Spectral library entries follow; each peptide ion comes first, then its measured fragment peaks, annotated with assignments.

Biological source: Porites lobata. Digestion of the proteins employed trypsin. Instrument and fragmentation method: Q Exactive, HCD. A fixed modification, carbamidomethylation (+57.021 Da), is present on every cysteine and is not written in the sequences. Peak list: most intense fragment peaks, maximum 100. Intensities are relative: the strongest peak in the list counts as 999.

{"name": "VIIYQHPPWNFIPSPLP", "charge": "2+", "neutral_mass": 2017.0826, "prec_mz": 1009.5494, "ions": [[155.081, 24], [157.097, 63, "int. PS-CO"], [159.092, 19, "W immonium"], [162.022, 21], [167.082, 179, "int. PS-H2O"], [167.638, 15], [167.646, 50], [167.749, 17], [167.757, 47], [167.868, 21], [179.049, 93], [183.149, 576], [185.092, 205, "int. PS"], [185.165, 88, "a2"], [195.076, 48], [210.025, 24], [211.144, 976, "y2-H2O"], [213.160, 156, "b2"], [228.098, 24], [229.118, 27], [229.155, 78, "y2"], [235.119, 37, "int. HP"], [242.113, 42], [248.070, 31], [250.085, 93], [254.150, 32], [260.124, 35], [264.134, 374, "int. YQ-CO"], [270.181, 18], [280.166, 130, "int. IPS-H2O"], [282.145, 228, "int. PSP"], [292.129, 24, "int. YQ"], [298.176, 99, "int. IPS"], [306.156, 20], [308.160, 60], [319.107, 25], [326.171, 32], [326.207, 579, "y3"], [326.241, 66, "b3"], [345.213, 26], [349.223, 19], [362.170, 18], [365.219, 23], [367.234, 449], [373.208, 18], [376.187, 37], [377.218, 60], [381.192, 27, "int. PPW"], [395.229, 999, "y4-H2O"], [405.214, 22, "int. IYQ"], [410.116, 47], [413.239, 100, "y4"], [423.224, 48], [492.282, 66, "y5-H2O"], [495.234, 41, "int. PPWN"], [497.149, 41], [508.313, 31], [510.292, 776, "y5"], [550.336, 52], [592.788, 29], [614.311, 42], [617.366, 32, "b5"], [623.378, 54, "y6"], [624.830, 92, "b10^2"], [633.311, 17], [641.819, 22], [642.302, 132, "int. PPWNF"], [648.830, 20], [684.365, 20], [698.364, 174, "b11^2"], [710.364, 26], [726.430, 44, "a6"], [727.389, 122], [738.358, 46], [754.424, 208, "b6"], [755.382, 303, "int. PPWNFI"], [779.364, 36], [780.402, 22], [801.412, 33], [851.478, 42, "b7"], [892.448, 80], [921.462, 33], [939.471, 33], [1070.489, 21], [1071.485, 22], [1134.609, 47, "b9"], [1183.568, 70], [1248.652, 129, "b10"], [1264.670, 31, "y11"], [1296.653, 36], [1367.729, 66, "a11"], [1395.722, 393, "b11"], [1456.778, 27], [1463.771, 25], [1480.811, 164, "a12"], [1491.784, 47, "b12-NH3"], [1492.787, 58, "b12-NH3+i"], [1508.805, 977, "b12"], [1674.878, 77, "b14-H2O"], [1692.892, 96, "b14"]]}
Chance of being right: 99%

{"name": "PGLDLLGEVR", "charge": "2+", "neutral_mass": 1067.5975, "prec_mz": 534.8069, "ions": [[74.061, 12], [76.269, 10], [84.045, 25, "E-H2O immonium"], [84.081, 14], [86.097, 408, "L/I immonium"], [87.056, 11], [88.040, 16, "D immonium"], [89.049, 10], [92.017, 22], [97.394, 27], [100.076, 15], [101.071, 17], [102.055, 16, "E immonium"], [104.053, 28], [107.086, 110], [107.950, 11], [110.072, 15], [116.071, 11], [120.081, 184], [123.989, 15], [125.060, 11], [127.087, 101, "a2"], [129.102, 28], [130.086, 14], [132.102, 22], [133.032, 11], [134.993, 15], [136.076, 86], [143.070, 32], [143.118, 55, "int. GL-CO"], [145.097, 29], [147.113, 39], [150.058, 27], [153.091, 60], [155.081, 562, "b2"], [159.092, 12], [161.081, 10], [166.086, 80], [171.101, 33], [171.113, 30, "int. GL"], [172.108, 10], [173.092, 16], [175.119, 100, "y1"], [178.053, 28], [183.113, 13], [185.165, 14], [200.139, 37], [201.123, 37, "int. LD-CO"], [210.025, 465], [211.144, 13], [212.020, 20], [214.118, 12], [219.149, 11], [221.129, 13], [224.103, 13], [226.118, 22], [228.134, 30], [229.118, 36, "int. LD"], [229.155, 18], [233.128, 11], [240.170, 46, "a3"], [242.150, 11], [251.068, 22], [256.165, 21], [257.160, 16, "y2-NH3"], [260.197, 14], [268.165, 134, "b3"], [274.187, 238, "y2"], [283.143, 16], [286.139, 23, "int. GLD"], [299.062, 14], [302.150, 10], [309.192, 12], [323.098, 999], [325.093, 32], [337.186, 49], [342.202, 12, "int. LDL"], [357.250, 23], [365.182, 43, "b4-H2O"], [383.192, 280, "b4"], [399.224, 12, "int. GLDL"], [403.229, 17, "y3"], [442.193, 27], [450.271, 18], [460.251, 269, "y4"], [468.281, 53, "a5"], [478.266, 17, "b5-H2O"], [496.276, 64, "b5"], [525.802, 18, "p-H2O^2"], [573.335, 238, "y5"], [581.366, 25, "a6"], [586.391, 14], [609.357, 15, "b6"], [686.419, 213, "y6"], [727.325, 11], [749.457, 20], [801.446, 226, "y7"], [896.521, 13, "y8-H2O"], [914.530, 81, "y8"], [971.551, 228, "y9"]]}
Chance of being right: 99%